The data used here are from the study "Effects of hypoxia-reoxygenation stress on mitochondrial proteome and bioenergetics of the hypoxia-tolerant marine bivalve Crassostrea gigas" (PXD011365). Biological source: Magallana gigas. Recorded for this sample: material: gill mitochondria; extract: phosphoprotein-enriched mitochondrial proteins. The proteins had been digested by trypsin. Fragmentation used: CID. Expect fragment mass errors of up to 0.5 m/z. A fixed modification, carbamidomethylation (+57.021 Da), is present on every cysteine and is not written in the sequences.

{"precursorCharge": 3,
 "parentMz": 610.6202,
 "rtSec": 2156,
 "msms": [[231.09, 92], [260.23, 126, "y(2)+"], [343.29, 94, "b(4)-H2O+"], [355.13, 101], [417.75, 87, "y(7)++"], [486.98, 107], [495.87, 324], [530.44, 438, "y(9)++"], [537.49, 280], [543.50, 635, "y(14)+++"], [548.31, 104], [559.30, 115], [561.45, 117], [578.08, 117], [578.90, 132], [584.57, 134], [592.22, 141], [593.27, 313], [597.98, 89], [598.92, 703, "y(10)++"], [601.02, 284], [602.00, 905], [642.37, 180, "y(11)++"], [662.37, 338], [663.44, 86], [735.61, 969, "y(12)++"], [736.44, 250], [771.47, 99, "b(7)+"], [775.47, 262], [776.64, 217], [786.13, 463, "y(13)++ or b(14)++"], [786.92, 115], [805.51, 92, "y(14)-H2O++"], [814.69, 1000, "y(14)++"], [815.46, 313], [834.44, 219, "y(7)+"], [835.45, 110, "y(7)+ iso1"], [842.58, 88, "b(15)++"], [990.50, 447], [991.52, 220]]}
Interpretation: SDGTWSHPKPSCTEIK (0.99)
Monoisotopic mass: 1828.8414 Da | Error: -1.4 ppm | Share of listed intensity explained: 49% | Bonds covered: 8 of 15 | Protein's organism: Magallana gigas | Order taken from the database: S1-D2, G3-T4, P8-K9, P10-E14